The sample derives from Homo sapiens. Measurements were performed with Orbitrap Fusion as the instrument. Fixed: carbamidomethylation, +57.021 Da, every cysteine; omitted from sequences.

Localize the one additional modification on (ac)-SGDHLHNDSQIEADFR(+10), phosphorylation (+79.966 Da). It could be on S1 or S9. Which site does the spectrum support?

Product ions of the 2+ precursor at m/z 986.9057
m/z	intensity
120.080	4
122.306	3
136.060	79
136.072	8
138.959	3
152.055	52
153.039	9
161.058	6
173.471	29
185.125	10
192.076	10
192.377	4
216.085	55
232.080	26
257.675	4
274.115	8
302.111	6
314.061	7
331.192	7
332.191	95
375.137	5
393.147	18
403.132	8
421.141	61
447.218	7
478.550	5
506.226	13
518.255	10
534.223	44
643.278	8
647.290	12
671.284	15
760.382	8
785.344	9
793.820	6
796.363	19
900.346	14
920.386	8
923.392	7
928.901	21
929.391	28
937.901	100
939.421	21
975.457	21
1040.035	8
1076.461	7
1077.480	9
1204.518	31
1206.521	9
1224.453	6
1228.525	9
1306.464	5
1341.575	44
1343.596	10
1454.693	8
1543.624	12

Evidence: y8 at 975.457, y10 at 1204.518 and y11 at 1341.575. Fits S1. Does not fit S9. Modified at S1: (ac)-S(ph)GDHLHNDSQIEADFR(+10).

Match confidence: very high, 99%
Peak assignments: immonium F = 120.080, y1 = 185.125, y2 = 332.191, b4-H3PO4 = 421.141, y3 = 447.218, y4 = 518.255, b5-H3PO4 = 534.223, y5 = 647.290, y11^2+ = 671.284, y6 = 760.382, b7-H3PO4 = 785.344, y13^2+ = 796.363, b8-H3PO4 = 900.346, precursor-H3PO4^2+ = 937.901, y8 = 975.457, y10 = 1204.518, b11-H3PO4 = 1228.525, y11 = 1341.575, y12 = 1454.693, b14-H3PO4 = 1543.624